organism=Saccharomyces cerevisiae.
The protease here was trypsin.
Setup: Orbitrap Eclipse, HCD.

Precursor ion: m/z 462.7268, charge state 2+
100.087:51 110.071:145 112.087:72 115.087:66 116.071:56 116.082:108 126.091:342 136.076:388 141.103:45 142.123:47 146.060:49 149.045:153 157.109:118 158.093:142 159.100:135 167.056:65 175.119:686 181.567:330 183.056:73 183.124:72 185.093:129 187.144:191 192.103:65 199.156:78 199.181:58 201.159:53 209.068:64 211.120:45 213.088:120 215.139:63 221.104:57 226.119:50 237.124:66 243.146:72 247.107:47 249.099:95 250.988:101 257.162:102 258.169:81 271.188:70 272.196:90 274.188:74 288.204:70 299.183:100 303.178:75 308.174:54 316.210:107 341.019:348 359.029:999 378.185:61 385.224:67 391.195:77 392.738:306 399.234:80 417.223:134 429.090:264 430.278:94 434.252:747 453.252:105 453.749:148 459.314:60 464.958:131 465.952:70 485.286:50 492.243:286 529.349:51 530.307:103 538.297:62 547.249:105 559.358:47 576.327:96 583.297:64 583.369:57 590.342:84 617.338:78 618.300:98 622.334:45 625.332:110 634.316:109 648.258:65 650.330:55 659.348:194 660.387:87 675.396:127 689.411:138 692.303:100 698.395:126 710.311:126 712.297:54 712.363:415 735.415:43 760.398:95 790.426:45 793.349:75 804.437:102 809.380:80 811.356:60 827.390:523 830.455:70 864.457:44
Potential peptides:
- PDSSTYVR	high, 99%
Mods: none; Formula: C39H61N11O15; Mass error: +4.5 ppm; Share of listed intensity explained: 23%; Backbone bonds with an ion: 6 of 7; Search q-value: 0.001; From protein: C-1-tetrahydrofolate synthase, mitochondrial (MIS1, P09440); Protein positions: 78-85; Precursor neutral mass: 923.439 Da; Stretches of unproven order: T5-Y6
Marked peaks:
imm(R-NH3) 112.087
imm(Y) 136.076
y1-H2O 157.109
y1-NH3 158.093
y1 175.119
a2 185.093
b2 213.088
y2-NH3 257.162
y2 274.188
y4 538.297
y5 625.332
y6 712.363
y7-H2O 809.380
y7 827.390